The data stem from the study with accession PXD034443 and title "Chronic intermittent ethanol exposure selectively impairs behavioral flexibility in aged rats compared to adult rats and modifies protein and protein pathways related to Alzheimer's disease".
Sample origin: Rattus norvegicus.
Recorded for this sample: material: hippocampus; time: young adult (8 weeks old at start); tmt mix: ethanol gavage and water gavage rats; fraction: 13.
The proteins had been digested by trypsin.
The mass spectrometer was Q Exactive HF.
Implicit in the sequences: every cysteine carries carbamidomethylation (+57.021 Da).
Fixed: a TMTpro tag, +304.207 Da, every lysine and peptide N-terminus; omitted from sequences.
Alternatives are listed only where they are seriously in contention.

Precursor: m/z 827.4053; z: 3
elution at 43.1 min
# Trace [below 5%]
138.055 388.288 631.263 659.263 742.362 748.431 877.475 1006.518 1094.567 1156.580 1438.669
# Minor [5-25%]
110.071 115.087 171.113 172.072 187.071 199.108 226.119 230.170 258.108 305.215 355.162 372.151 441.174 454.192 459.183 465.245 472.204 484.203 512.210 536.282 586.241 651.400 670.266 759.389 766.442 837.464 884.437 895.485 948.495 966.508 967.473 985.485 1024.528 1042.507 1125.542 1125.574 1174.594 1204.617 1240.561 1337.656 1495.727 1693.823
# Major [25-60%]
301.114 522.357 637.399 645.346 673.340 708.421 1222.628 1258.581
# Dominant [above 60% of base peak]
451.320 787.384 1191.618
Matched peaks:
451.320,y1
637.399,y2
766.442,y3
895.485,y4
1024.528,y5
1125.574,y6
1222.628,y7
1337.656,y8
1495.727,y10
1693.823,y12
465.245,b1
536.282,b2
673.340,b3
787.384,b4
884.437,b5
985.485,b6
1042.507,b7
1258.581,b9
748.431,y3-H2O
877.475,y4-H2O
1006.518,y5-H2O
1204.617,y7-H2O
967.473,b6-H2O
1125.542,b8-H2O
1240.561,b9-H2O
1438.669,b11-H2O
645.346,a3
759.389,a4
171.113,int(PT-CO)
199.108,int(PT)
472.204,int(PTGTD)
110.071,immonium H
305.215,cleaved tag
Plausible peptides: {"CAHNPTGTDPTEEEWK": "99%"}
PTMs: only the fixed ones | Chemical formula: C94[13C]14H164N24[15N]4O36S | Monoisotopic mass: 2479.1935 Da | Mass error: +0.2 ppm | Bonds covered: 15 of 15